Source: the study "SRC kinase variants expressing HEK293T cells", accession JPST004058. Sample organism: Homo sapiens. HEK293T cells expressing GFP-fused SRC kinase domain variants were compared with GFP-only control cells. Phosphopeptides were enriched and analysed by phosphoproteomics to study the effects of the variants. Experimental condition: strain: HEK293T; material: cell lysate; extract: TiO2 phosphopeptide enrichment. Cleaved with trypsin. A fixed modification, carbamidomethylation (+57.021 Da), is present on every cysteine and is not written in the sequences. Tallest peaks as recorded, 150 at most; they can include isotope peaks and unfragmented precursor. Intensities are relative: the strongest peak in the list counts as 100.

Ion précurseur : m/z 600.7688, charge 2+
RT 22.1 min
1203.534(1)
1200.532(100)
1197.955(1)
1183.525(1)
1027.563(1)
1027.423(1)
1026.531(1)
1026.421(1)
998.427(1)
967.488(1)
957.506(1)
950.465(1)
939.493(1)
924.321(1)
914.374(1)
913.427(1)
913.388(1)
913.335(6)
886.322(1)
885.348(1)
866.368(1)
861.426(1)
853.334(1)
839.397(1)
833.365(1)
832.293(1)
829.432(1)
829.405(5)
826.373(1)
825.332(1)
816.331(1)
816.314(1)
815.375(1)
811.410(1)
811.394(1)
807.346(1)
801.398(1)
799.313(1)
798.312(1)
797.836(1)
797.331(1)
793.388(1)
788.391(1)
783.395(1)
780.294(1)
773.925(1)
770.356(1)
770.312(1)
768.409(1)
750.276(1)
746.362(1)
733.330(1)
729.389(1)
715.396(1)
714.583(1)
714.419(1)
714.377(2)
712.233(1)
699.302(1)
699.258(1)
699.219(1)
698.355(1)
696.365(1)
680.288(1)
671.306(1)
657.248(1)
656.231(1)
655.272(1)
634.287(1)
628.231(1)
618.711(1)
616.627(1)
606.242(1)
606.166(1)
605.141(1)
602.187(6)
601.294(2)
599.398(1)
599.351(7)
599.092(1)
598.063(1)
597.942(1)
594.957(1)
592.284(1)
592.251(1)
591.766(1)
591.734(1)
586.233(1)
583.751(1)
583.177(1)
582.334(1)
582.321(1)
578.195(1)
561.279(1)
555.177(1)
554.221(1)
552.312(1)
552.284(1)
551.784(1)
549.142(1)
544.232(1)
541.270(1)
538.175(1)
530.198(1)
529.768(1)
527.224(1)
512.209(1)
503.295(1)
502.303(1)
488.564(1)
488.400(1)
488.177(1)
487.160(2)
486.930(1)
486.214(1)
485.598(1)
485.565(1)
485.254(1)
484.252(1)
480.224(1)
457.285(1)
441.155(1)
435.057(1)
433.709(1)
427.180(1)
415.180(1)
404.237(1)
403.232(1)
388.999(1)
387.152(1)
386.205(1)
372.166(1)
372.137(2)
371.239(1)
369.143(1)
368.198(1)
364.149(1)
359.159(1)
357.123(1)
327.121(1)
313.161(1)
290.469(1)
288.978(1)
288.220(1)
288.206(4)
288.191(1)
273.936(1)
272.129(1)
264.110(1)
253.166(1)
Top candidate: Y[+79.9663]KDDPVDLR (confident, 99%)
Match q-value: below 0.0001; From protein: Thyroid hormone receptor-associated protein 3 (THRAP3, Q9Y2W1); Protein's organism: Homo sapiens; Precursor neutral mass: 1199.523 Da
Fragment annotation: y2 at 288.21 | y3 at 403.23 | y4 at 502.30 | y6 at 714.38 | y7 at 829.41 | y8 at 957.51 | b2 at 372.14 | b3 at 487.16 | b6 at 798.31 | b7 at 913.34 | b8 at 1026.42 | y3-17 at 386.21 | y5-17 at 582.32 | y6-18 at 696.37 | y7-18 at 811.39 | y8-18 at 939.49 | b6-18 at 780.29 | a6 at 770.31 | a8 at 998.43 | parent-98^2 at 551.78 | parent-18^2 at 591.77 | parent-17^2 at 592.25 | parent at 1200.53 | parent-98^2 isotope at 552.28 | b6 isotope at 799.31